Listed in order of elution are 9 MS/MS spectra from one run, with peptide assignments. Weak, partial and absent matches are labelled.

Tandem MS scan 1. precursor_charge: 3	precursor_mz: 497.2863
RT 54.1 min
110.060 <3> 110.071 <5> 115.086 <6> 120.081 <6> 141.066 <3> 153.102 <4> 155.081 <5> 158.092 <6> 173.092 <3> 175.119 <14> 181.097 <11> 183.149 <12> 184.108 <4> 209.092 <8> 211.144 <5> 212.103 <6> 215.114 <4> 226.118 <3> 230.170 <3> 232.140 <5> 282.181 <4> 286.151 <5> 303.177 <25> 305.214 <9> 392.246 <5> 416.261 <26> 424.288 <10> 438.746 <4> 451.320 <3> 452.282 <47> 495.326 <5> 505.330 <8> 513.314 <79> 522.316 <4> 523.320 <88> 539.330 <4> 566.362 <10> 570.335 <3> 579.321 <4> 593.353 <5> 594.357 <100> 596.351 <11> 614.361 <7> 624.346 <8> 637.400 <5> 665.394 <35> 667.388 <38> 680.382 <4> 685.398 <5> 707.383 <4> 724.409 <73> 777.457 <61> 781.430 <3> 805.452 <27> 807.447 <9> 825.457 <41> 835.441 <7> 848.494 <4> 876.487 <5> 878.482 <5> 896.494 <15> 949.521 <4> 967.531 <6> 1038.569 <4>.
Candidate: [TMTpro]-FAAATGAT[Dehydrated]PIAGR - very low
Annotation: 175.119: y1+ | 232.140: y2+ | 303.177: y3+ | 416.261: y4+ | 513.314: y5+ | 596.351: y6+ | 667.388: y7+ | 724.409: y8+ | 825.457: y9+ | 896.494: y10+ | 967.531: y11+ | 1038.569: y12+ | 452.282: b1+ | 523.320: b2+ | 594.357: b3+ | 665.394: b4+ | 158.092: y1-NH3+ | 215.114: y2-NH3+ | 286.151: y3-NH3+ | 579.321: y6-NH3+ | 707.383: y8-NH3+ | 807.447: y9-H2O+ | 878.482: y10-H2O+ | 949.521: y11-H2O+ | 805.452: b6-H2O+ | 876.487: b7-H2O+ | 424.288: a1+ | 495.326: a2+ | 566.362: a3+ | 637.400: a4+ | 153.102: internal T[Dehydrated]P-CO | 155.081: internal AT[Dehydrated] | 173.092: internal AT | 181.097: internal T[Dehydrated]P | 183.149: internal PI-CO | 211.144: internal PI | 212.103: internal GAT[Dehydrated] | 282.181: internal PIA | 120.081: F immonium | 305.214: whole tag

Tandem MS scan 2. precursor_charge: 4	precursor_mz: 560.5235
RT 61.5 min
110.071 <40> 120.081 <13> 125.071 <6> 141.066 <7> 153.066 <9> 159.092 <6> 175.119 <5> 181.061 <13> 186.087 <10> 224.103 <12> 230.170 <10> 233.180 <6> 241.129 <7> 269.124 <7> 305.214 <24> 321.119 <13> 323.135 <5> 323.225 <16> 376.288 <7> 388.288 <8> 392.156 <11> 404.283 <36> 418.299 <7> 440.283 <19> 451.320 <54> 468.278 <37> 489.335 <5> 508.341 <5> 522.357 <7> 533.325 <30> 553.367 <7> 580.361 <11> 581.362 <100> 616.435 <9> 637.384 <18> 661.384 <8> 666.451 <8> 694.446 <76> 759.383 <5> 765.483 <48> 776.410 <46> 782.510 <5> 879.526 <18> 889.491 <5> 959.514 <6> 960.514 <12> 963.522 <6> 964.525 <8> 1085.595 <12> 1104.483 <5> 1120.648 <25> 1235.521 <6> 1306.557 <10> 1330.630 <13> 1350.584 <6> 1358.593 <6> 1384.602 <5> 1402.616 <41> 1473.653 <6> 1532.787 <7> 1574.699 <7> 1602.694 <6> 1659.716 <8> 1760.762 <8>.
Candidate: [TMTpro]-VEQDLAMGTDAEGEK[TMTpro] with a calcium ion in place of two protons (+37.947 Da) (unlocalised) - high
Annotation: 451.320: y1+ | 580.361: y2+ | 637.384: y3+ | 1350.584: y10+ | 404.283: b1+ | 533.325: b2+ | 661.384: b3+ | 776.410: b4+ | 889.491: b5+ | 1402.616: b10+ | 1473.653: b11+ | 1602.694: b12+ | 1659.716: b13+ | 759.383: b4-NH3+ | 1384.602: b10-H2O+ | 376.288: a1+ | 1574.699: a12+ | 305.214: whole tag

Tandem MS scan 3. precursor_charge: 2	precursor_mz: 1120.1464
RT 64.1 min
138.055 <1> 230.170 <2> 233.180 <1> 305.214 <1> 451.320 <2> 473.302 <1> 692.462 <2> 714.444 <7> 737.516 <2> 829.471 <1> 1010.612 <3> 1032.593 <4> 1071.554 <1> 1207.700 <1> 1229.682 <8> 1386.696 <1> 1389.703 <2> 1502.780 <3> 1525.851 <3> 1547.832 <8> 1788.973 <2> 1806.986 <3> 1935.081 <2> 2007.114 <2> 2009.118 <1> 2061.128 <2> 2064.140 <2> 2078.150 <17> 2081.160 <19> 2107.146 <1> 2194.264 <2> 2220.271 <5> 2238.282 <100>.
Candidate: [TMTpro]-K[TMTpro]SADTLWDIQK[TMTpro] with a sodium ion in place of a proton (+21.982 Da); the site is not settled - high
Annotation: 451.320: y1+ | 692.462: y3+ | 829.471: y4+ | 1229.682: y7+ | 1502.780: y10+ | 737.516: b1+ | 1010.612: b4+ | 1547.832: b8+ | 1788.973: b10+ | 305.214: whole tag

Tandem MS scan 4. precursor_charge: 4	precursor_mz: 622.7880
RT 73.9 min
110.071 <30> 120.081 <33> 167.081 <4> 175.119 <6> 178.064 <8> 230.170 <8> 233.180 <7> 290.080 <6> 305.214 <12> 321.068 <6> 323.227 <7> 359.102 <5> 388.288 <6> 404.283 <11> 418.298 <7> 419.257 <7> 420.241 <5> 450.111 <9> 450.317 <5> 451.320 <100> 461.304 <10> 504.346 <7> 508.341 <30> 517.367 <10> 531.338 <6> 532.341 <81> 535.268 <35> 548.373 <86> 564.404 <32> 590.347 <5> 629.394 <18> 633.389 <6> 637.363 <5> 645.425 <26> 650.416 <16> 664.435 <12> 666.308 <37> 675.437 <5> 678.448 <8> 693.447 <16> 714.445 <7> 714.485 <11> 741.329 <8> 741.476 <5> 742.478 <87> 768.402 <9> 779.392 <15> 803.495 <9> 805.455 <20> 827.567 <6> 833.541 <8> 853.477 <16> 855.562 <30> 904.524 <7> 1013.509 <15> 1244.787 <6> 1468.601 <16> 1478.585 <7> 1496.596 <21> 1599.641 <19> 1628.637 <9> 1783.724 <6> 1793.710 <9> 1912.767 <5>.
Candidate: [TMTpro]-DDMIFEDC[Carbamidomethyl]GSMPSEPK[TMTpro] with a sodium ion in place of a proton (+21.982 Da) (unlocalised) - low
Annotation: 451.320: y1+ | 548.373: y2+ | 420.241: b1+ | 535.268: b2+ | 666.308: b3+ | 779.392: b4+ | 1496.596: b10+ | 1478.585: b10-H2O+ | 1793.710: b13-H2O+ | 1468.601: a10+ | 120.081: F immonium | 305.214: whole tag

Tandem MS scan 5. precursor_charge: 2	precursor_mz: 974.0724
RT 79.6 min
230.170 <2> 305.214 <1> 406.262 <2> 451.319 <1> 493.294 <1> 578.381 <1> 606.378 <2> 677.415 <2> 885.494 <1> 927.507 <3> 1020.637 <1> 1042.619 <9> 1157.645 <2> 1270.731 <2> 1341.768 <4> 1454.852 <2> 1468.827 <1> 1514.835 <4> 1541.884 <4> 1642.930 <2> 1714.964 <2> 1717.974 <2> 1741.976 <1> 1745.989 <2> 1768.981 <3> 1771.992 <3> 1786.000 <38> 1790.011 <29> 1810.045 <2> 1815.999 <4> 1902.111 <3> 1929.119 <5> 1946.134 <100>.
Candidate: [TMTpro]-TSIAIDTIINQK[TMTpro] with a sodium ion in place of a proton (+21.982 Da); the site is not settled - low
Annotation: 451.319: y1+ | 1020.637: y6+ | 1157.645: y7+ | 1270.731: y8+ | 1341.768: y9+ | 1454.852: y10+ | 1541.884: y11+ | 406.262: b1+ | 493.294: b2+ | 606.378: b3+ | 677.415: b4+ | 927.507: b6+ | 578.381: a3+ | 305.214: whole tag

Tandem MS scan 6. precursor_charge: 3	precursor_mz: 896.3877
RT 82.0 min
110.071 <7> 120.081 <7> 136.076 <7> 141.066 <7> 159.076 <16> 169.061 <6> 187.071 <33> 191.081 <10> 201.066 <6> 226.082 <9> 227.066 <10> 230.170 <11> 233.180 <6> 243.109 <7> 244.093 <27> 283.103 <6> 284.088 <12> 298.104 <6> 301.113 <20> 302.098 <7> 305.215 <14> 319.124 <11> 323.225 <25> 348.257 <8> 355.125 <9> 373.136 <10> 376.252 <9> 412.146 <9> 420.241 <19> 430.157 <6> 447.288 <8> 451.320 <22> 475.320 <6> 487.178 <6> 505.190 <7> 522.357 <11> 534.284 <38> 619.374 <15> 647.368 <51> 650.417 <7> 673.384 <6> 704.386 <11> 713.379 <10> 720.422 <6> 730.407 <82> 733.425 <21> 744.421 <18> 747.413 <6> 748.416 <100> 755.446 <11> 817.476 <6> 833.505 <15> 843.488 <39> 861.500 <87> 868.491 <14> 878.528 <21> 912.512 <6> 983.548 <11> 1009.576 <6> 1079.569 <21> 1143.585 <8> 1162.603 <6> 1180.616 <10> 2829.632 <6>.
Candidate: [TMTpro]-DNLTLW[Dioxidation]TSENQGDEGDAGEGEN - low
Annotation: 319.124: y3+ | 505.190: y5+ | 420.241: b1+ | 534.284: b2+ | 647.368: b3+ | 748.416: b4+ | 861.500: b5+ | 1079.569: b6+ | 1180.616: b7+ | 244.093: y2-H2O+ | 301.113: y3-H2O+ | 302.098: y3-NH3+ | 430.157: y4-H2O+ | 487.178: y5-H2O+ | 730.407: b4-H2O+ | 843.488: b5-H2O+ | 1162.603: b7-H2O+ | 619.374: a3+ | 720.422: a4+ | 833.505: a5+ | 159.076: internal EG-CO | 169.061: internal EG-H2O | 187.071: internal EG | 243.109: internal NQ | 373.136: internal EGDA | 305.215: whole tag

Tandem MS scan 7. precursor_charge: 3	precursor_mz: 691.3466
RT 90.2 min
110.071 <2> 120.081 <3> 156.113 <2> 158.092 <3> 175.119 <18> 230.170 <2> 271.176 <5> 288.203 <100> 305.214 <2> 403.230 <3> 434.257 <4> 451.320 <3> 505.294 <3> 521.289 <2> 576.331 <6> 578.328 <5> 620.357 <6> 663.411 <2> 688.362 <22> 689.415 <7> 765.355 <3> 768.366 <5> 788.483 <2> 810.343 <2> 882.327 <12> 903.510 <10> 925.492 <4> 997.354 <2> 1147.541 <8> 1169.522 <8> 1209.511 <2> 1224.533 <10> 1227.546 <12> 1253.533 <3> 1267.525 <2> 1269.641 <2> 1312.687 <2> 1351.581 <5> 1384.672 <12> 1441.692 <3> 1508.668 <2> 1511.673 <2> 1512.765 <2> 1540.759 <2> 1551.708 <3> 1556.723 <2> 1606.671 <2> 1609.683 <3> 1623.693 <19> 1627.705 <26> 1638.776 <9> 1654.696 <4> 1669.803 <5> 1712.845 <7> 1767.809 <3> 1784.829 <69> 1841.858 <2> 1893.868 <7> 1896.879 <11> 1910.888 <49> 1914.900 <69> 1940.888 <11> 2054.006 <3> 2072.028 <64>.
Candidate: [TMTpro]-EAALVDMVNDGVEDLR with a sodium ion in place of a proton (+21.982 Da); the site is not settled - high
Annotation: 175.119: y1+ | 288.203: y2+ | 403.230: y3+ | 688.362: y6+ | 1147.541: y10+ | 1638.776: y15+ | 434.257: b1+ | 505.294: b2+ | 576.331: b3+ | 689.415: b4+ | 788.483: b5+ | 925.492: b6+ | 1269.641: b9+ | 1384.672: b10+ | 1441.692: b11+ | 1540.759: b12+ | 1669.803: b13+ | 1784.829: b14+ | 158.092: y1-NH3+ | 271.176: y2-NH3+ | 1267.525: y11-NH3+ | 1767.809: b14-NH3+ | 1512.765: a12+ | 2072.028: precursor+ | 305.214: whole tag

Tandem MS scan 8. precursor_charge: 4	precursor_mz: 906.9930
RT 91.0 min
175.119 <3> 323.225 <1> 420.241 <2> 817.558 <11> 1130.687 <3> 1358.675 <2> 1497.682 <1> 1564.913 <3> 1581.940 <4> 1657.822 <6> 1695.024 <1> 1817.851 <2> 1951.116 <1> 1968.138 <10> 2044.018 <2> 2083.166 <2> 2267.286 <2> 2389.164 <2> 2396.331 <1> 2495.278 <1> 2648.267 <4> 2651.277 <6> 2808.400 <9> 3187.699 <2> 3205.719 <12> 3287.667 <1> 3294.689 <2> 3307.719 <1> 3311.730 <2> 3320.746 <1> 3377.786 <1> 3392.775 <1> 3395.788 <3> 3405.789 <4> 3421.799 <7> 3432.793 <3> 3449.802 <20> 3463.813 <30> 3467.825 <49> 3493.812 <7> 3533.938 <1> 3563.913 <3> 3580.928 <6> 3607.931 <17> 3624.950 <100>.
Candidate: [TMTpro]-DGSASGTTLLEALDC[Carbamidomethyl]ILPPTRPTDK[TMTpro]PLR and a sodium ion in place of a proton (+21.982 Da), position not fixed by the fragments - low
Annotation: 175.119: y1+ | 817.558: y4+ | 1130.687: y7+ | 1581.940: y11+ | 1695.024: y12+ | 1968.138: y14+ | 2083.166: y15+ | 2267.286: y17+ | 3205.719: y27+ | 420.241: b1+ | 1358.675: b11+ | 1657.822: b14+ | 1817.851: b15+ | 2044.018: b17+ | 2495.278: b21+ | 2808.400: b24+ | 1564.913: y11-NH3+ | 1951.116: y14-NH3+ | 3187.699: y27-H2O+ | 3320.746: b26-NH3+ | 3624.950: precursor+

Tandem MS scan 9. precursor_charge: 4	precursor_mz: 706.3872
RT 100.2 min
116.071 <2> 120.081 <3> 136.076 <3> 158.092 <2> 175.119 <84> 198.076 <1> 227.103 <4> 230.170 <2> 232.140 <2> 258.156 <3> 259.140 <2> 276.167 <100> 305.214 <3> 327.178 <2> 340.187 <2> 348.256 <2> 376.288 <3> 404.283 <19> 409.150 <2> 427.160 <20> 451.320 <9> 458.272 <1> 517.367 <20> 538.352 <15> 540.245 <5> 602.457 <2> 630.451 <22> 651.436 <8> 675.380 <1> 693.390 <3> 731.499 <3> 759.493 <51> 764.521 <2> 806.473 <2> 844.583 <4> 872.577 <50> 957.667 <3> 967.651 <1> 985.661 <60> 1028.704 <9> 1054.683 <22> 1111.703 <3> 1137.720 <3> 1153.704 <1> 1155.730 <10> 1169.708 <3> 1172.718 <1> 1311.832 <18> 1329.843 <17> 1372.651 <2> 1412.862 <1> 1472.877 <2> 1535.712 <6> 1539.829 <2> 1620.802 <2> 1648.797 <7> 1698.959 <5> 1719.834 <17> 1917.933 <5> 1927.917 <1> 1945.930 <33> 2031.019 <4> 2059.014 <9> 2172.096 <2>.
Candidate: [TMTpro]-TWTLC[Carbamidomethyl]GTPEYLAPEIILSK[TMTpro] and a sodium ion in place of a proton (+21.982 Da), position not fixed by the fragments - high
Annotation: 451.320: y1+ | 538.352: y2+ | 651.436: y3+ | 764.521: y4+ | 1698.959: y12+ | 693.390: b3+ | 806.473: b4+ | 1372.651: b9+ | 1535.712: b10+ | 1648.797: b11+ | 1719.834: b12+ | 1945.930: b14+ | 2059.014: b15+ | 2172.096: b16+ | 675.380: b3-H2O+ | 1927.917: b14-H2O+ | 1620.802: a11+ | 1917.933: a14+ | 2031.019: a15+ | 136.076: Y immonium | 305.214: whole tag

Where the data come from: In terms of species, the sample is from Rattus norvegicus. Experimental condition: material: hippocampus; time: aged (70 weeks old at start); tmt mix: ethanol gavage and water gavage rats; fraction: 11. The digesting enzyme was trypsin. Instrument = Q Exactive HF.